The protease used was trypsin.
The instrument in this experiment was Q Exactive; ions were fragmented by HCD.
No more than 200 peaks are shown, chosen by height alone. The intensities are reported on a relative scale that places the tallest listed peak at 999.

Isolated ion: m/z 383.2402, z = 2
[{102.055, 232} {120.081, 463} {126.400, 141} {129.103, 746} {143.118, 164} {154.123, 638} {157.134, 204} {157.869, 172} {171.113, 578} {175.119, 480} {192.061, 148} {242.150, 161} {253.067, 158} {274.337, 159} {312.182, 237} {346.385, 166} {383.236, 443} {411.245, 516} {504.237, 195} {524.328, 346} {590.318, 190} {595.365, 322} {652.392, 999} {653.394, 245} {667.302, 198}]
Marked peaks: 175.119 [y1], 312.182 [y2], 411.245 [y3], 524.328 [y4], 595.365 [y5], 652.392 [y6], 171.113 [b2], 242.150 [b3], 143.118 [a2], 653.394 [y6 isotope]
Rank 1: LGALVHR
Probability: 99%
Elemental formula: C34H60N12O8 | Monoisotopic mass: 764.4657 Da | Bond coverage: 6 of 6 | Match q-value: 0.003 | Stretches of unproven order: none